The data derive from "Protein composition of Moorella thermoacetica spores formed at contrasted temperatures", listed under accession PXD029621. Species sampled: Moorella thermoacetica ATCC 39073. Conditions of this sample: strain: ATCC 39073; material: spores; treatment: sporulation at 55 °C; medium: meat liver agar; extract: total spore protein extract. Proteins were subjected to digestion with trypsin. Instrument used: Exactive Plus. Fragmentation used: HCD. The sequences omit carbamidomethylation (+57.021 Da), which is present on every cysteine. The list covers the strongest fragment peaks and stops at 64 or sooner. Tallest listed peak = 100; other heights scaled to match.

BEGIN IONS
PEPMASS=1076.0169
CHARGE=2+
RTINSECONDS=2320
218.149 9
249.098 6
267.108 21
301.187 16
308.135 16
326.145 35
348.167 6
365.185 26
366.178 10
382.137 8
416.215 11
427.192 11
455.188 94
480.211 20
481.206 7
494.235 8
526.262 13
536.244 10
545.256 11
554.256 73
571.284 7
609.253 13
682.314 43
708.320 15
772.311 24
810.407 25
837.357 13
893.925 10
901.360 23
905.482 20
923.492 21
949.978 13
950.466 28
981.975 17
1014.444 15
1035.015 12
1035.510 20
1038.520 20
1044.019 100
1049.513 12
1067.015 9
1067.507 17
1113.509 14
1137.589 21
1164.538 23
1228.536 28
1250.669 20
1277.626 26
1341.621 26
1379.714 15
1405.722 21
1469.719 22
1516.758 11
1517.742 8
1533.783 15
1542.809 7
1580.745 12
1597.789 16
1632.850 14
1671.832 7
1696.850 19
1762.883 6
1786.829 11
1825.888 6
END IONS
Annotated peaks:
- y2, 218.149
- int(HE-18), 249.098
- int(HE), 267.108
- y3-64, 301.187
- b3-18, 308.135
- b3, 326.145
- int(HEV-18), 348.167
- y3, 365.185
- int(HEV), 366.178
- y4-64, 416.215
- a4, 427.192
- b4, 455.188
- y4, 480.211
- int(HEVQ), 494.235
- a5, 526.262
- b5-18, 536.244
- y5-64, 545.256
- b5, 554.256
- y5, 609.253
- b6, 682.314
- y6-64, 708.320
- y6, 772.311
- b7, 810.407
- y7-64, 837.357
- b15^2, 893.925
- y7, 901.360
- b8-18, 905.482
- b8, 923.492
- y16-64^2, 949.978
- y16^2, 981.975
- y8, 1014.444
- b9, 1038.520
- parent-64^2, 1044.019
- y9-64, 1049.513
- parent-18^2, 1067.015
- parent-17^2, 1067.507
- y9, 1113.509
- b10, 1137.589
- y10-64, 1164.538
- y10, 1228.536
- b11, 1250.669
- y11-64, 1277.626
- y11, 1341.621
- b12, 1379.714
- y12-64, 1405.722
- y12, 1469.719
- y13-64, 1533.783
- y13-17, 1580.745
- y13, 1597.789
- y14-64, 1632.850
- b14, 1671.832
- y14, 1696.850
- y15, 1825.888
Sequence: TSHEVQKIDVIEYEDM[+15.9949]AK [very high]
Calculated monoisotopic mass: 2150.0202 Da
Precursor mass error: -0.4 ppm
Bond coverage: 15 of 17
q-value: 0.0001
Species: Moorella thermoacetica